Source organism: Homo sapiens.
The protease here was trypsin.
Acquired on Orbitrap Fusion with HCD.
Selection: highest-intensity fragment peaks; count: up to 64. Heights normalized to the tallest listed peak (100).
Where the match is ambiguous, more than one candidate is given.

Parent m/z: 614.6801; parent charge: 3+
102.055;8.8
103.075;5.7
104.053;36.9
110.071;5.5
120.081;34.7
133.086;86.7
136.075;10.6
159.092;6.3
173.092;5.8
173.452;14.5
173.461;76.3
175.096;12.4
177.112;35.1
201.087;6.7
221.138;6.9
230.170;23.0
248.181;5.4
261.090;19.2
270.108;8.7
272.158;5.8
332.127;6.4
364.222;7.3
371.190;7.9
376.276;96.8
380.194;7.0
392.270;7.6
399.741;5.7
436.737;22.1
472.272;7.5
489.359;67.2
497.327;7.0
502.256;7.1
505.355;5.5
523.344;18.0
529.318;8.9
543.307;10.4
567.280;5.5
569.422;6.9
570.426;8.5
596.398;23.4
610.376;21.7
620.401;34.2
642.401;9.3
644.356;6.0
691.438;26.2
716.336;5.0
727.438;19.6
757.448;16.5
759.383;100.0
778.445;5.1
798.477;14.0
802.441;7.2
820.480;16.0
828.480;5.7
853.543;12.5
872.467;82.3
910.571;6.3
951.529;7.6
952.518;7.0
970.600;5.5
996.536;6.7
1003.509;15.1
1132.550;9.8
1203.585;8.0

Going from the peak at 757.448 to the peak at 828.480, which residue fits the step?
The gap comes to 71.032. The residue that fits is alanine (A), residue mass 71.037.

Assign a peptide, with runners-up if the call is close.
{"[TMT6plex]-PVAVMAESAFSFK[TMT6plex]": "99%"}

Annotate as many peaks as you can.
ion	m/z
y1	376.276
y2	523.344
y3	610.376
y4	757.448
y5	828.480
b3	497.327
b4	596.398
b5	727.438
b6	798.477
b8-H2O	996.536
MAE internal	332.127
Imm-E	102.055
Imm-M	104.053
Imm-F	120.081
tag ion	230.170

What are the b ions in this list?
b3, b4, b5 and b6.

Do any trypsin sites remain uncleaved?
Zero missed sites.

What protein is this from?
COP9 signalosome complex subunit 8 (COPS8, Q99627), residues 2 to 14.